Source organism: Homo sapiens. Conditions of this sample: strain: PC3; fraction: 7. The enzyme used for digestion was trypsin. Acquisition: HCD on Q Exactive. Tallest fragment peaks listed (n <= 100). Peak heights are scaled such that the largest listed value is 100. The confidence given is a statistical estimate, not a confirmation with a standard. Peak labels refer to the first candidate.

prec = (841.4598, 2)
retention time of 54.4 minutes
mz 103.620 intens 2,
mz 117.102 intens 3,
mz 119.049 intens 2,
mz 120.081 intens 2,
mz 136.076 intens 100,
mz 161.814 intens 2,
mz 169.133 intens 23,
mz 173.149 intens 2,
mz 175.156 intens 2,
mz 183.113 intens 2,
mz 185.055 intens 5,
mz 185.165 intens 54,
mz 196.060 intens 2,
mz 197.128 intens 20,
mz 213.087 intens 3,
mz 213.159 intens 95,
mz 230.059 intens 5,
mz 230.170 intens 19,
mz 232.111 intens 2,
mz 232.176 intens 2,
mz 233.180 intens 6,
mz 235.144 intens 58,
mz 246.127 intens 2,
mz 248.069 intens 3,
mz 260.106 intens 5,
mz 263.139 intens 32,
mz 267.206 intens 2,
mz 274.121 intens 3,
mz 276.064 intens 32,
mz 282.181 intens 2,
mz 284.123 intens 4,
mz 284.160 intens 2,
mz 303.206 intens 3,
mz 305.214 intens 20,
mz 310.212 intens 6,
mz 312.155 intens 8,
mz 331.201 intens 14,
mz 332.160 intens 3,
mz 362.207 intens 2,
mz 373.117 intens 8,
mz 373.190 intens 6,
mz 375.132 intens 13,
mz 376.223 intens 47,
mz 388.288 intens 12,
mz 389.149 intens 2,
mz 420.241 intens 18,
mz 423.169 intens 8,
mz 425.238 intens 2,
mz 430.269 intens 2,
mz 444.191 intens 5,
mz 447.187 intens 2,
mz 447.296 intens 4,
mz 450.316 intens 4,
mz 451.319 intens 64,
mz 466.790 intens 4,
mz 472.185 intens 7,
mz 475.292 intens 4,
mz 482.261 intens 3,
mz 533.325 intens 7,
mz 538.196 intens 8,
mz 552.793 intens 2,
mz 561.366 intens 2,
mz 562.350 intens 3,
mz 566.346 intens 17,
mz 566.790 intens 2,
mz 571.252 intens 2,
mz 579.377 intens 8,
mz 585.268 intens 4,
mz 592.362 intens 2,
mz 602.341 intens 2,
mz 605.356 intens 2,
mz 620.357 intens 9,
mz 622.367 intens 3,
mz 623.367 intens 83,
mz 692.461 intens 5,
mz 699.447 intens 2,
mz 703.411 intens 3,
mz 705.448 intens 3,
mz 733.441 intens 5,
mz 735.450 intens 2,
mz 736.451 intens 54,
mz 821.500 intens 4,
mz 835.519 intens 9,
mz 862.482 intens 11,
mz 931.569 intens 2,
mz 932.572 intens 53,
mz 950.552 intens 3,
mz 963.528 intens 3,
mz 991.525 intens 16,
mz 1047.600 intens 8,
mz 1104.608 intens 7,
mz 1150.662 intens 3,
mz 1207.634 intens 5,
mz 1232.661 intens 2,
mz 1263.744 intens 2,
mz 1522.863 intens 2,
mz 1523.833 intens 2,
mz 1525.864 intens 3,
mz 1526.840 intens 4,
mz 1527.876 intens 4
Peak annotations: immonium Y 136.076, PV-28 internal 169.133, a2 185.165, PV internal 197.128, DP internal 213.087, b2 213.159, VC(cam)-28 internal 232.111, VY-28 internal 235.144, C(cam)D-28 internal 248.069, VC(cam) internal 260.106, VY internal 263.139, C(cam)D internal 276.064, tag ion 305.214, PVL internal 310.212, DPV internal 312.155, VYV internal 362.207, C(cam)DP internal 373.117, VC(cam)D internal 375.132, b3 376.223, YVC(cam) internal 423.169, DPVL internal 425.238, a4 447.296, y1 451.319, y6^2 466.790, VC(cam)DP internal 472.185, b4 475.292, PVLGD internal 482.261, YVC(cam)D internal 538.196, y2 566.346, y3-18 605.356, y3 623.367, y4 736.451, y5 835.519, y6 932.572, y7 1047.600, y8 1207.634
Peptide call: LVYVC(cam)DPVLGDK(tmtpro)
Assignment confidence: almost certain, 99%
Modified residues: carbamidomethylation on C5 and a TMTpro tag on K12
Calculated mass: 1680.9081 Da
Share of listed intensity explained: 76%
Bonds covered: 10 of 11
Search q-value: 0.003
Source protein: Pyridoxal kinase (PDXK, O00764)
Position in protein: 108-119
Taxon: Homo sapiens
Observed mass: 1680.905 Da